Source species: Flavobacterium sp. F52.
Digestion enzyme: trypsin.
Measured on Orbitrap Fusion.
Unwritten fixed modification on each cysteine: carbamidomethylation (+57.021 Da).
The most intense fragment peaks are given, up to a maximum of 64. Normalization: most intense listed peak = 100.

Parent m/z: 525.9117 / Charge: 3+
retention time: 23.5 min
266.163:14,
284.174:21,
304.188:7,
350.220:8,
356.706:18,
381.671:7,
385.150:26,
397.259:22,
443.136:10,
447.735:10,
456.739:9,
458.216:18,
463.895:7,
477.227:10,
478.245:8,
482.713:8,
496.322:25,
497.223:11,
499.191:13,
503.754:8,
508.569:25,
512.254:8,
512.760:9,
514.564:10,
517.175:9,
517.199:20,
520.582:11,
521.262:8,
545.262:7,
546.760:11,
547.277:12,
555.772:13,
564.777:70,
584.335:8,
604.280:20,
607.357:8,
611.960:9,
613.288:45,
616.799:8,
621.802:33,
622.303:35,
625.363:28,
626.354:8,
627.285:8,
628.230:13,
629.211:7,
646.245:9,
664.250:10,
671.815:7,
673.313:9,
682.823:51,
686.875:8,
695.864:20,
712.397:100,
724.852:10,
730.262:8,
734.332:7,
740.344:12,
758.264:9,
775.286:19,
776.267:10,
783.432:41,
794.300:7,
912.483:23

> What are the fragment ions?
284.174: y2+
397.259: y3+
496.322: y4+
625.363: y5+
712.397: y6+
356.706: y6++
783.432: y7+
912.483: y8+
456.739: y8++
521.262: y9++
564.777: y10++
621.802: y11++
664.250: b6+
607.357: y5-H2O+
447.735: y8-H2O++
512.254: y9-H2O++
512.760: y9-NH3++
555.772: y10-H2O++
613.288: y11-NH3++
517.199: b5-H2O+
646.245: b6-H2O+
775.286: b7-H2O+
776.267: b7-NH3+
350.220: internal VIH
622.303: y11++ isotope

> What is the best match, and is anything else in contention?
EGFNSEEASEVIHK
ID confidence: almost certain
Competing matches: -

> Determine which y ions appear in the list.
y2, y3, y4, y5, y6, y7, y8, y9, y10 and y11.

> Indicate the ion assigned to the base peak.
m/z 712.397 is labelled y6+, which refers to the last 6 residues (SEVIHK), charge 1+.

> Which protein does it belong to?
MotA/TolQ/ExbB proton channel (NU08_1499, A0A444VZX9, Flavobacterium anhuiense), residues 145 to 158; the same sequence is also encoded elsewhere (other genes: 1).

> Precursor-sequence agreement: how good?
The expected m/z is 525.9144, making the error -5.1 ppm.